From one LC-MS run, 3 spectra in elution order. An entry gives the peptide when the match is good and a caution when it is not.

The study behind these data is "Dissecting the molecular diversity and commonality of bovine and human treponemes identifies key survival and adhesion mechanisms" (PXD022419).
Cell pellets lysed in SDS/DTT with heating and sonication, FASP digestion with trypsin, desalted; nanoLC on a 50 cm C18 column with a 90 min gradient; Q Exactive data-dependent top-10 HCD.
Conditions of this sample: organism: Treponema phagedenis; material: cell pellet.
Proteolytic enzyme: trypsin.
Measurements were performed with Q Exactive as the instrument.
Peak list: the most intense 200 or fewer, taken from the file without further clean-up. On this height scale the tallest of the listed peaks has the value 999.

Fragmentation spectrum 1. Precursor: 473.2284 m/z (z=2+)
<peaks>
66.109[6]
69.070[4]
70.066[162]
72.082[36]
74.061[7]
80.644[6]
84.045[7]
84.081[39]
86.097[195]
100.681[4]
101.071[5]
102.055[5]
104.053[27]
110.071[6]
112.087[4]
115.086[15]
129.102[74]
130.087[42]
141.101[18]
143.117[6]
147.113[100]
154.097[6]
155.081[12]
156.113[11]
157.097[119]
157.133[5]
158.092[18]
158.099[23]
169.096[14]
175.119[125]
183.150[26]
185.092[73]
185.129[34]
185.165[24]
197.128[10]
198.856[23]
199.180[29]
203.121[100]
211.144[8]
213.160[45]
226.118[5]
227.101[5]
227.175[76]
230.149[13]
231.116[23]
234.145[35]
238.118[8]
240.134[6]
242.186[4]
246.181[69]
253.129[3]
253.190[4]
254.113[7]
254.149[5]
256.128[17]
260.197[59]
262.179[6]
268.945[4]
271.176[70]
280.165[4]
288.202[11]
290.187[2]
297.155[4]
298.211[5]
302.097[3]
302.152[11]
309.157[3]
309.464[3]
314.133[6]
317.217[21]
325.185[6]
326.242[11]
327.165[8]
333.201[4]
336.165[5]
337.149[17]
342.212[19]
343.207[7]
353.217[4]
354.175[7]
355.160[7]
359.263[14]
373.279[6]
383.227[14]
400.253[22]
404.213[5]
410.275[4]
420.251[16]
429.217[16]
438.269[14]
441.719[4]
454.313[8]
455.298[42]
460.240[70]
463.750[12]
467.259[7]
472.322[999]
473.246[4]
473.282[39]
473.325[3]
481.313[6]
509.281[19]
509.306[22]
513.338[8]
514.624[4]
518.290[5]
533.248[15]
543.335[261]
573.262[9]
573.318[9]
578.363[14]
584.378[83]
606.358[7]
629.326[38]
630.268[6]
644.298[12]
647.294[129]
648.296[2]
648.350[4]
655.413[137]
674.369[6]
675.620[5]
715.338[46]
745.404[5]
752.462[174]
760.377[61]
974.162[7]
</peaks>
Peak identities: 175.119 is y1, 573.262 is y5, 644.298 is y6, 715.338 is y7, 231.116 is b2, 302.152 is b3, 158.092 is y1-NH3, 203.121 is a2, 70.066 is imm. P, 72.082 is imm. V, 84.045 is imm. E-H2O, 102.055 is imm. E, 104.053 is imm. M, 112.087 is imm. R-NH3
Best candidate: MVAAGEDPR
Match confidence: 80%

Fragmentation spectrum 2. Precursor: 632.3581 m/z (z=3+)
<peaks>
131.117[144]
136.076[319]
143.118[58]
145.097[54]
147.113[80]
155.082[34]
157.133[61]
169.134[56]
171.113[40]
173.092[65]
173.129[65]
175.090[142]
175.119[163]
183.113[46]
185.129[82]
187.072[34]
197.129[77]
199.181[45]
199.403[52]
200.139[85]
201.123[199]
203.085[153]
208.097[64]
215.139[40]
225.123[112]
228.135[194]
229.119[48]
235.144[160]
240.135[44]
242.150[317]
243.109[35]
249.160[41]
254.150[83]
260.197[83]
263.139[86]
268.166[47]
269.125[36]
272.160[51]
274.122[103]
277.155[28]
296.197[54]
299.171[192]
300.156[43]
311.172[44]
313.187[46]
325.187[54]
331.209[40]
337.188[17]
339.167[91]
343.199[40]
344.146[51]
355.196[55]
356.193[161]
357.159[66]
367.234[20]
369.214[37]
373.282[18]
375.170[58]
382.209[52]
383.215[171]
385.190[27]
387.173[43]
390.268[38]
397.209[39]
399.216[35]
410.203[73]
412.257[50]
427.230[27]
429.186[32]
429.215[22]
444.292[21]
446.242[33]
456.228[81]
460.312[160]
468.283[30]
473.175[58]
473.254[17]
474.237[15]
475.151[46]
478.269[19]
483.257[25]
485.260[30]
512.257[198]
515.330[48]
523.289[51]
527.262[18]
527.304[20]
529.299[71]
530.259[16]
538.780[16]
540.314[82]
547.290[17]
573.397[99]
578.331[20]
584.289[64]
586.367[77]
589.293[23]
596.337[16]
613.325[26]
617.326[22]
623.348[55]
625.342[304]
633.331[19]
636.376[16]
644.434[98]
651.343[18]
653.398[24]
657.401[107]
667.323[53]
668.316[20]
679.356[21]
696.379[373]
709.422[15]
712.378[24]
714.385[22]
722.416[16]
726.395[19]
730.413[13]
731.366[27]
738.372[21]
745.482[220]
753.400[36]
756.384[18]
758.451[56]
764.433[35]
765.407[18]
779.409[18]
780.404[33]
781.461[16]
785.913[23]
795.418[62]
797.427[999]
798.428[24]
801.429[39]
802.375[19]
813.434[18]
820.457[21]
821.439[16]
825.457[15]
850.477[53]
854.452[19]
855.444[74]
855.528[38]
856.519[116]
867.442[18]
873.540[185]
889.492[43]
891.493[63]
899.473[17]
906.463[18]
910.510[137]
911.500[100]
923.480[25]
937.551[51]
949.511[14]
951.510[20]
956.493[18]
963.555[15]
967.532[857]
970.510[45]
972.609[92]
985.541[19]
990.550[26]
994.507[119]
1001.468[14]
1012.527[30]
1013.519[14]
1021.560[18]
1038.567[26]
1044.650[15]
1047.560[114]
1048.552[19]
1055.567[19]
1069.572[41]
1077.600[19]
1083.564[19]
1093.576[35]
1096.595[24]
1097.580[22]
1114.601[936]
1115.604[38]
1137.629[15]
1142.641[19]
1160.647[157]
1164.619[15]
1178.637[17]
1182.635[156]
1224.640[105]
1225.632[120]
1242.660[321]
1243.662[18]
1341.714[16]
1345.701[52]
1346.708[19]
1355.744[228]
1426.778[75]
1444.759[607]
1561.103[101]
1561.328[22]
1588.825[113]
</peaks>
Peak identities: 175.119 is y1, 383.215 is y3, 512.257 is y4, 625.342 is y5, 696.379 is y6, 797.427 is y7, 399.216 is y7++, 910.510 is y8, 967.532 is y9, 1114.601 is y10, 1242.660 is y11, 1355.744 is y12, 1426.778 is y13, 891.493 is y16++, 242.150 is b2, 356.193 is b3, 540.314 is b5, 653.398 is b6, 781.461 is b7, 985.541 is b9, 679.356 is y6-NH3, 779.409 is y7-H2O, 780.404 is y7-NH3, 1096.595 is y10-H2O, 1097.580 is y10-NH3, 1224.640 is y11-H2O, 1225.632 is y11-NH3, 613.325 is y11-NH3++, 225.123 is b2-NH3, 339.167 is b3-NH3, 523.289 is b5-NH3, 636.376 is b6-NH3, 764.433 is b7-NH3, 911.500 is b8-NH3, 143.118 is GI-CO internal, 145.097 is TA-CO internal, 155.082 is TA-H2O internal, 157.133 is LA-CO internal, 171.113 is GI internal, 173.092 is TA internal, 185.129 is LA internal, 197.129 is IT-H2O internal, 200.139 is NL-CO internal, 215.139 is IT internal, 228.135 is NL internal, 243.109 is QN internal, 254.150 is GIT-H2O internal, 272.160 is GIT internal, 299.171 is NLA internal, 313.187 is ALQ internal, 343.199 is GITA internal, 412.257 is NLAL internal, 427.230 is QNLA internal, 446.242 is LQFG internal, 798.428 is y7 M+1, 1115.604 is y10 M+1, 1243.662 is y11 M+1
Best candidate: LQNLALQFGITALEAHR
Match confidence: 99%
Error: +5.3 ppm | Matched intensity: 50% | Bonds covered: 15 of 16 | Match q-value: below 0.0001
Likely co-fragmented peptide: MAATVAQKPGLMGQTAVQTAISILK, 4+, precursor 632.85. Ions: 147.113 is y1, 203.085 is b2, 260.197 is y2, 274.122 is b3, 373.282 is y3, 375.170 is b4, 460.312 is y4, 474.237 is b5, 573.397 is y5, 644.434 is y6, 745.482 is y7, 801.429 is b8, 873.540 is y8, 972.609 is y9

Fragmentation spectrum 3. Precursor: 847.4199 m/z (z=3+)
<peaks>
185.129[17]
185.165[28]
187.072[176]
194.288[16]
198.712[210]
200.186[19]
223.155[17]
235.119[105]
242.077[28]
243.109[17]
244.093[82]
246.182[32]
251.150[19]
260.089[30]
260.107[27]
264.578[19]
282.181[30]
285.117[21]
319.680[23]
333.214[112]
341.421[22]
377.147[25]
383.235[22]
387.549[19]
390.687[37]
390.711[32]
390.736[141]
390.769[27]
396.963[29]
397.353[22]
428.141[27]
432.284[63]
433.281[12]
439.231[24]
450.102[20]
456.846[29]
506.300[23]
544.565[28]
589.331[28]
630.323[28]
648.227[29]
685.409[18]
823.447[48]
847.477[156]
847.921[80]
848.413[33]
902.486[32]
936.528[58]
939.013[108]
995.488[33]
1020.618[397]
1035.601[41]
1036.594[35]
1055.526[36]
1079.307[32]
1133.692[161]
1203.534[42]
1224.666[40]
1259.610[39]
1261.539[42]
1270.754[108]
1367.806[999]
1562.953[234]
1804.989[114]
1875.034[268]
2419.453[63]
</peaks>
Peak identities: 246.182 is y2, 333.214 is y3, 432.284 is y4, 1020.618 is y10, 1133.692 is y11, 1270.754 is y12, 1367.806 is y13, 1875.034 is y18, 187.072 is b2, 244.093 is b3, 428.141 is b5-H2O, 648.227 is b7-H2O, 185.129 is AL internal, 223.155 is HI-CO internal, 235.119 is PH internal, 242.077 is GSD-H2O internal, 251.150 is HI internal, 260.089 is GSD internal, 260.107 is AGM internal
Best candidate: GEGSDGYAGMFTPHIGFSALLVSVK
Match confidence: 90%
Error: -1.5 ppm | Matched intensity: 55% | Bonds covered: 10 of 24 | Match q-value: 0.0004